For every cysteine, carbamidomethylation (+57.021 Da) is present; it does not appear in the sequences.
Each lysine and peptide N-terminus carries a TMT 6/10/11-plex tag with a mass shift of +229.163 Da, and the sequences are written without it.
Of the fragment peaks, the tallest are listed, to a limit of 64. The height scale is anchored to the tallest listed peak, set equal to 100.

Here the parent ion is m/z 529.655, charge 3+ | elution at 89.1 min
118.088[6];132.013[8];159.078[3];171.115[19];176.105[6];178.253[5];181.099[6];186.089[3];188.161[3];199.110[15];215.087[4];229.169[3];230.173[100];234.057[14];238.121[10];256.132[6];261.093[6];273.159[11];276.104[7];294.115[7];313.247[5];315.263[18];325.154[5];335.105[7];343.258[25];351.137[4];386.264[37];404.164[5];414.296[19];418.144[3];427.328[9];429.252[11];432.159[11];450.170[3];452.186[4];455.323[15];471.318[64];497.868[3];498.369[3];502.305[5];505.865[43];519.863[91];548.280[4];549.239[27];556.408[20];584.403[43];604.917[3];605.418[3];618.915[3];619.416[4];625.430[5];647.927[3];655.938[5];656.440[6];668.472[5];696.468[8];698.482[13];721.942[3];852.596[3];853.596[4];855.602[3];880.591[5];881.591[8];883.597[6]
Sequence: unassigned
Neutral mass: 1585.943 Da

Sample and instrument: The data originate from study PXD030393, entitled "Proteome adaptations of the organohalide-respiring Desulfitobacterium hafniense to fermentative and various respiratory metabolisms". Organism(s): Desulfitobacterium hafniense DCB-2. The proteins underwent trypsin digestion. Precursors were fragmented using HCD; instrument: Orbitrap Fusion Lumos.